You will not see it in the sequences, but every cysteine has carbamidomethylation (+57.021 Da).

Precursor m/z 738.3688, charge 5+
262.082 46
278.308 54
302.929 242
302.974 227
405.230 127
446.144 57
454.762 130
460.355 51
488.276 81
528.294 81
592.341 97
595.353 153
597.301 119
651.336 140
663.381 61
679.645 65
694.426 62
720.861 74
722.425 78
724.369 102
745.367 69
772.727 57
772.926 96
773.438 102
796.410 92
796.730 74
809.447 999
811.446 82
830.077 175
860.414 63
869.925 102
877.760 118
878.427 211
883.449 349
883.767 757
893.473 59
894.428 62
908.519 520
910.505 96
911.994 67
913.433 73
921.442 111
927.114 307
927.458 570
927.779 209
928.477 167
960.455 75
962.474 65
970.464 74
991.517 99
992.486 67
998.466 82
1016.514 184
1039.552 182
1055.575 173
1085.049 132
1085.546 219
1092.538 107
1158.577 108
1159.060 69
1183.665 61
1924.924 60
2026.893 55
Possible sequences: {"LVRPEVDVMCTAFHDNEETFLKKYLYEIAR selected as M+1": "tentative, 50%", "LVRPEVDVMCTAFHDN(deam)EETFLKKYLYEIAR": "speculative, 10%"}
Neutral mass: 3686.808 Da (M+1 peak)
Peak labels for the first candidate:
- 262.082: int. CT
- 405.230: b7 2+
- 454.762: b8 2+
- 488.276: y4
- 528.294: y8 2+
- 592.341: y9 2+
- 595.353: b5
- 651.336: y5
- 694.426: b6
- 722.425: y11 2+
- 772.727: y18 3+
- 772.926: y12 2+
- 796.410: y19 3+
- 809.447: b7
- 830.077: y20 3+
- 883.449: y21 3+
- 893.473: y14-NH3 2+
- 908.519: b8
- 927.114: y22 3+
- 998.466: y24 3+
- 1016.514: y16 2+
- 1039.552: b9
- 1055.575: y8
- 1085.049: y17 2+
- 1085.546: y17 2+ isotope
- 1158.577: y18 2+
- 1183.665: y9

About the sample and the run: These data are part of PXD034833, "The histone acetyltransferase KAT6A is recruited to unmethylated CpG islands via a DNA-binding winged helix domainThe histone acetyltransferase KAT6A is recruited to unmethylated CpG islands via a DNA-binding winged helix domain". This one is from Homo sapiens. Sample details: strain: HEK293; material: cells; extract: FLAG immunoprecipitation. Digest: trypsin. How were the spectra acquired? On Q Exactive HF, using HCD.